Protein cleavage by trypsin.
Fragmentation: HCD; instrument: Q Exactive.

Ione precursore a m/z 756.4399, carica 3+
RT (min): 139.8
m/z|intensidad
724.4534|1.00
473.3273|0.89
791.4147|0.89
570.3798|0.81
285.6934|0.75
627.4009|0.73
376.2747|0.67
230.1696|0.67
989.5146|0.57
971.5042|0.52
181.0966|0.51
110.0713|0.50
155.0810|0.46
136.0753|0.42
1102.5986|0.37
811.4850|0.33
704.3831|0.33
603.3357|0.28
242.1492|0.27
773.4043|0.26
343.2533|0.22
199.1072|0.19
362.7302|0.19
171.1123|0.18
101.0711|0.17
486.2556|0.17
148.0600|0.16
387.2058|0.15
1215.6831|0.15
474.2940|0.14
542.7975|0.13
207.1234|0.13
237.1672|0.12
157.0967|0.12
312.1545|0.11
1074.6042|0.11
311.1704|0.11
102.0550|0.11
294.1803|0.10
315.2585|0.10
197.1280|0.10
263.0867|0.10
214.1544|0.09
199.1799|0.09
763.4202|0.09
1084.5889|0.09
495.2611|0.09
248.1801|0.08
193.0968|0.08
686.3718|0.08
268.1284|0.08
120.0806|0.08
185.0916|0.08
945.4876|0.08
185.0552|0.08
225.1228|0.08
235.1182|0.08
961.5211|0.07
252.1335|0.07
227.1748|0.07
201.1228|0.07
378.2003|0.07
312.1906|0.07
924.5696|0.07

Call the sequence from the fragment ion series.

Since the precursor at m/z 756.4399 has charge 3+, its neutral mass is 2266.298 Da.

In the y series, reading runs from the C-terminus and begins at water plus a proton (19.018):
y1 376.2747: +357.2569 = K(+229.16)
y2 473.3273: +97.0526 = P
y3 570.3798: +97.0525 = P
y4 627.4009: +57.0211 = G
y5 724.4534: +97.0525 = P
y6 811.4850: +87.0316 = S
y7 924.5696: +113.0846 = L/I
From the end of the y ladder to the whole peptide (MH+): 1342.74 = residues not identified by this step

Beginning at a proton (1.007), read the b ions from the N-terminus:
b1 343.2533: +342.2460 = L/I with the terminal +229.16
b2 474.2940: +131.0407 = M
b3 603.3357: +129.0417 = E
b4 704.3831: +101.0474 = T
b5 791.4147: +87.0316 = S
b7 989.5146: +198.0999 = a gap that could be P + T
b8 1102.5986: +113.0840 = L/I
b9 1215.6831: +113.0845 = L/I

The complement of y 924.5696 lies 128.06 from b 1215.6831: Q

These steps get as far as (tmt)-LMETS[198.0999]LLQLSPGPPK(tmt), leaving the gaps open. Leu and Ile weigh the same, so both are written L.

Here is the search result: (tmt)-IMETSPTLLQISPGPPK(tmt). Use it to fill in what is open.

198.0999 = PT (calculated 198.100)
Peptide mass: 2266.301 Da (calculated).

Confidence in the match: 0.99
Peaks accounted for: 724.4534 = y5; 473.3273 = y2; 791.4147 = b5; 570.3798 = y3; 285.6934 = y3++; 627.4009 = y4; 376.2747 = y1; 230.1696 = cleaved tag; 989.5146 = b7; 971.5042 = b7-H2O; 181.0966 = int. PT-H2O; 155.0810 = int. PG; 1102.5986 = b8; 811.4850 = y6; 704.3831 = b4; 603.3357 = b3; 242.1492 = int. LQ; 773.4043 = b5-H2O; 343.2533 = b1; 199.1072 = int. PT; 362.7302 = y5++; 171.1123 = int. PT-CO; 101.0711 = imm Q; 1215.6831 = b9; 474.2940 = b2; 237.1672 = y2++; 157.0967 = int. SP-CO; 1074.6042 = a8; 102.0550 = imm E; 294.1803 = int. PTL-H2O; 315.2585 = a1; 214.1544 = int. LQ-CO; 199.1799 = int. LL-CO; 763.4202 = a5; 1084.5889 = b8-H2O; 686.3718 = b4-H2O; 185.0916 = int. SP; 961.5211 = a7; 252.1335 = int. PGP; 227.1748 = int. LL; 201.1228 = int. IS; 312.1906 = int. PTL; 924.5696 = y7